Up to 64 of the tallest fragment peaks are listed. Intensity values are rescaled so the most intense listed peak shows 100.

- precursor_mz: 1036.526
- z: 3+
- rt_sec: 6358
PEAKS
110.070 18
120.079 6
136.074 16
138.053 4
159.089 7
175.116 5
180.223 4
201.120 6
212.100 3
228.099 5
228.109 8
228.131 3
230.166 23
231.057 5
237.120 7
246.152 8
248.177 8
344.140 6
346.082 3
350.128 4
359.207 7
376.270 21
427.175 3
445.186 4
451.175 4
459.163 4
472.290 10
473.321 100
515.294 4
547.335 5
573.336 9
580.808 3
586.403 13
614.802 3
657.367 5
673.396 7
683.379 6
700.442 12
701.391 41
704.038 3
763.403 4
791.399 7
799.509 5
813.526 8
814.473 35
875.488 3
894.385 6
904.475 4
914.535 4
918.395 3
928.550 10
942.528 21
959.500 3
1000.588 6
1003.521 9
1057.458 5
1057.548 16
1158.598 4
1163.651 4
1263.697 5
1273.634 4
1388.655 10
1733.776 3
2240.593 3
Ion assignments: y1 at 376.270, y2 at 473.321, y3 at 586.403, y4 at 700.442, y5 at 813.526, y6 at 928.550, y9 at 1263.697, b1 at 359.207, b2 at 472.290, b3 at 573.336, b4 at 701.391, b5 at 814.473, b6 at 942.528, b7 at 1057.548, b8 at 1158.598, b9 at 1273.634, b10 at 1388.655, b4-H2O at 683.379, a4 at 673.396, a6 at 914.535, internal-LN at 228.131, internal-N(deam)D at 231.057, internal-N(deam)DI at 344.140, internal-YAD at 350.128, internal-TN(deam)DI at 445.186, internal-TYAD at 451.175, internal-N(deam)DIN(deam) at 459.163, imm. Y at 136.074, tag ion at 230.166
Interpretation: (tmt)-EITQIQDTN(deam)DIN(deam)DITYADLNLPK(tmt) 0.85; else (tmt)-EITQIQDTN(deam)DINDITYADLNLPK(tmt) as its M+1 isotope 0.15
The 1 Da shift has two readings: isotope or deamidation.
PTMs: a TMT 6/10/11-plex tag on the N-terminus, deamidation on N9, deamidation on N12 and a TMT 6/10/11-plex tag on K23 | Calculated monoisotopic mass: 3106.5964 Da | Share of listed intensity explained: 69% | Bond coverage: 17 of 22 | Order not fixed by the main ion series: I11-I14, T15-A17

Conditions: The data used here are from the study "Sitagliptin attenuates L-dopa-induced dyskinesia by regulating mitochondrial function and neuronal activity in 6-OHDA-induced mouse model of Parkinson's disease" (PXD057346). Organism(s): Mus musculus. The sample was digested using trypsin. Instrument used: Orbitrap Exploris 240. Fragmentation used: HCD.